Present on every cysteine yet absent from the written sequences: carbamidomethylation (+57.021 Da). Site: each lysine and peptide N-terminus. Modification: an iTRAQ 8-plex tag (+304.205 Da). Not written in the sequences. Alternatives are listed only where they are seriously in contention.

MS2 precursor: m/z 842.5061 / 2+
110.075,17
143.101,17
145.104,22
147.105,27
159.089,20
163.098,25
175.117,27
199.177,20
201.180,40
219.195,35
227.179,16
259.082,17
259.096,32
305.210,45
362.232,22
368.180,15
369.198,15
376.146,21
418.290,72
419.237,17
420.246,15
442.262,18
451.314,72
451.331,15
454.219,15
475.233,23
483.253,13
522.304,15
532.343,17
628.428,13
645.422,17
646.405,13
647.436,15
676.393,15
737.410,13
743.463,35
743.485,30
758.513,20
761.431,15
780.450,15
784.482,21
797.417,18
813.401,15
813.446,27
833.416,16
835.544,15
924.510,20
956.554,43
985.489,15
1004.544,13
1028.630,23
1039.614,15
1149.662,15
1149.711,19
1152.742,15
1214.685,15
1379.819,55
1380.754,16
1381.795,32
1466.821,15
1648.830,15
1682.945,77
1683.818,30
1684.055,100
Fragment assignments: 175.117: y1+ +R | 475.233: y3+ +YH | 813.446: y7+ | 1039.614: y9+ +IL | 362.232: b1+ +G | 532.343: b3+ +GL | 645.422: b4+ +I | 758.513: b5+ +I
Assignment: GGLIILPAGIYHR
Reliability: 90%
Molecular formula: C72[13C]7H130N21[15N]O18
Bond coverage: 7 of 12
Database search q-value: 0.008

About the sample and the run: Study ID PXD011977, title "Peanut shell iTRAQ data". The sample derives from Arachis hypogaea. Recorded for this sample: run type: fraction series; material: shell; extract: high-pH reversed-phase peptide fraction; itraq channels: mixed treatment conditions. Peptides were produced with trypsin as the protease. Spectra were acquired on TripleTOF 5600.